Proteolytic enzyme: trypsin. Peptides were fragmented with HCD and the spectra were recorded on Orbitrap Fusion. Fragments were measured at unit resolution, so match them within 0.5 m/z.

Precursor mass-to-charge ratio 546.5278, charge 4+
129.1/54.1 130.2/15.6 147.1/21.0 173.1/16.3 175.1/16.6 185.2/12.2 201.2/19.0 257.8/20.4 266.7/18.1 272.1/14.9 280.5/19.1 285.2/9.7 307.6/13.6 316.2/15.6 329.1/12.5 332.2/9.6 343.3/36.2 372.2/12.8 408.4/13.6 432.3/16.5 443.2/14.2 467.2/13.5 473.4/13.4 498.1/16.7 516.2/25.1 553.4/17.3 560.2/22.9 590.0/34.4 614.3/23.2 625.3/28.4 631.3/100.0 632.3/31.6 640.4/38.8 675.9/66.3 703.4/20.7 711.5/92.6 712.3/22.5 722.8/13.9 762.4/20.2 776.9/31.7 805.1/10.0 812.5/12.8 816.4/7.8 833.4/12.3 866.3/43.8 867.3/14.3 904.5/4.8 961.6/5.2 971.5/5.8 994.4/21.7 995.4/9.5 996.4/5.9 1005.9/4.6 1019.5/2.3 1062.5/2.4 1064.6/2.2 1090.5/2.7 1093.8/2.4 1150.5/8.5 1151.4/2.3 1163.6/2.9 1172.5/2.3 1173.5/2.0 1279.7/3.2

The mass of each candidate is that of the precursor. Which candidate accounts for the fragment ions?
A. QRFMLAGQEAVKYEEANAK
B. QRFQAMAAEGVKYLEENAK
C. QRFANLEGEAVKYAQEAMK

Selected: B, QRFQAMAAEGVKYLEENAK.

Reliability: fairly high, 95%
Fragment assignments: y1-H2O 129.1 | y1 147.1 | b4++ 280.5 | b2 285.2 | b5++ 316.2 | y3 332.2 | b3 432.3 | y4-H2O 443.2 | b4 560.2 | b5-NH3 614.3 | b5 631.3 | b5 iso1 632.3 | y11++ 640.4 | y12++ 675.9 | y6 703.4 | y13++ 711.5 | b6 762.4 | y14++ 776.9 | y15++ 812.5 | b7-NH3 816.4 | b7 833.4 | y7 866.3 | y7 iso1 867.3 | b8 904.5 | y8 994.4 | y8 iso1 995.4 | a10 1062.5 | b10 1090.5 | y10 1150.5 | y10 iso1 1151.4 | b11-NH3 1172.5 | b11-NH3 iso1 1173.5 | y11 1279.7